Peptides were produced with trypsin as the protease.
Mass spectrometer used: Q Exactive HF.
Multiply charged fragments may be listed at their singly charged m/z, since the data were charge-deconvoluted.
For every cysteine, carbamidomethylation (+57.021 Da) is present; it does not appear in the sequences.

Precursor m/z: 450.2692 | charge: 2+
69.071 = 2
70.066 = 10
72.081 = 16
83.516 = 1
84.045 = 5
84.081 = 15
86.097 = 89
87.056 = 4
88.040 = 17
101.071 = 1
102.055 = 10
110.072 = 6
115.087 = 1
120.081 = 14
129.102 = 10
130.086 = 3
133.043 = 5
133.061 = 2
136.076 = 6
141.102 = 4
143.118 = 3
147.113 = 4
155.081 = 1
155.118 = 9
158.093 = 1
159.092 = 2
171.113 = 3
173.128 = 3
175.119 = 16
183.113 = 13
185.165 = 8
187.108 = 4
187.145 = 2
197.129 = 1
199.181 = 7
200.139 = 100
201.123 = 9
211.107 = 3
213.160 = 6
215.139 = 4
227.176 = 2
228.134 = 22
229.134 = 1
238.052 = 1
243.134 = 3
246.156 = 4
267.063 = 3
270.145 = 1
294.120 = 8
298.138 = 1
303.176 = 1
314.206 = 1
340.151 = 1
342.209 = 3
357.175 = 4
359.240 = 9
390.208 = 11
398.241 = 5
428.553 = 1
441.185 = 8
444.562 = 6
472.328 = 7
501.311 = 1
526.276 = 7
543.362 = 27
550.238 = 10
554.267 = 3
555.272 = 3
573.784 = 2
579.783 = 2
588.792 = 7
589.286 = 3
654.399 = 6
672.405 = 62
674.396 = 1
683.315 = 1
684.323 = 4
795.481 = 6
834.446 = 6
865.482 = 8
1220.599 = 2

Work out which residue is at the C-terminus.
Arginine, R.

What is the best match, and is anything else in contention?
{"NIEALLAR": "almost certain"}

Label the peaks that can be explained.
84.05 is E-H2O immonium; 86.10 is L/I immonium; 87.06 is a1; 102.06 is E immonium; 158.09 is y1-NH3; 175.12 is y1; 199.18 is internal-LL-CO; 200.14 is a2; 211.11 is b2-NH3; 215.14 is internal-IE-CO; 227.18 is internal-LL; 228.13 is b2; 243.13 is internal-IE; 246.16 is y2; 340.15 is b3-NH3; 357.18 is b3; 359.24 is y3; 472.33 is y4; 543.36 is y5; 654.40 is y6-H2O; 672.41 is y6

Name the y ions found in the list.
y1, y2, y3, y4, y5 and y6.

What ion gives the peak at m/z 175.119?
The peak at m/z 175.119 comes from y1, that is, the last residue (R), charge 1+.